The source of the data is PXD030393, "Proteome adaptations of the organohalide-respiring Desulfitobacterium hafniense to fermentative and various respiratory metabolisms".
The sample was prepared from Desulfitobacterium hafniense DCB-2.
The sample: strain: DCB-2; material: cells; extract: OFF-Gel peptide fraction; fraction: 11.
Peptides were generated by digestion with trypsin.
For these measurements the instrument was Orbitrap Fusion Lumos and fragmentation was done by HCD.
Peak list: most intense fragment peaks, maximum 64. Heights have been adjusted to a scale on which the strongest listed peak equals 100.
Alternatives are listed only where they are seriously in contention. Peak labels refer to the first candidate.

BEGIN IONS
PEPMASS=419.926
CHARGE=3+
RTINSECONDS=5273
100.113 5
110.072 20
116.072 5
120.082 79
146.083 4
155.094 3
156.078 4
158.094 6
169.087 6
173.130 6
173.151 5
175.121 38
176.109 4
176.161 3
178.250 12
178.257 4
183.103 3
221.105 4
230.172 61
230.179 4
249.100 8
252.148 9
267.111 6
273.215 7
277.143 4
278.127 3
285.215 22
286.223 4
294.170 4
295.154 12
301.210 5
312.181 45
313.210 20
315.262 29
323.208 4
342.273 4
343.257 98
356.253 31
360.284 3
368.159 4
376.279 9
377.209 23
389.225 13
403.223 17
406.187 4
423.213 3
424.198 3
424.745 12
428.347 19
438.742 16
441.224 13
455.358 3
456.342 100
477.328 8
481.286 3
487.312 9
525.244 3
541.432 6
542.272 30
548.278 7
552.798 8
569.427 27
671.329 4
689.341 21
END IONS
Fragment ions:
| m/z | ion |
|---|---|
| 175.121 | y1 +R |
| 312.181 | y2 +H |
| 441.224 | y3 +E |
| 542.272 | y4 +T |
| 689.341 | y5 +F |
| 343.257 | b1 +[TMT6plex]-L |
| 456.342 | b2 +I |
| 569.427 | b3 +I |
| 158.094 | y1-NH3 |
| 294.170 | y2-H2O |
| 295.154 | y2-NH3 |
| 423.213 | y3-H2O |
| 424.198 | y3-NH3 |
| 525.244 | y4-NH3 |
| 671.329 | y5-H2O |
| 315.262 | a1 |
| 428.347 | a2 |
| 541.432 | a3 |
| 249.100 | EH-H2O internal |
| 267.111 | EH internal |
| 368.159 | TEH internal |
| 110.072 | imm. H |
| 120.082 | imm. F |
| 230.172 | tag ion |
Candidate: [TMT6plex]-LIIFTEHR, probability 99%
Mods: a TMT 6/10/11-plex tag on the N-terminus
Molecular formula: C56[13C]4H97N14[15N]O14
Theoretical neutral mass: 1256.7444 Da
Share of listed intensity explained: 67%
Backbone bonds with an ion: 7 of 7
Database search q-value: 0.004
Taxon: Desulfitobacterium hafniense
Stretches of unproven order: none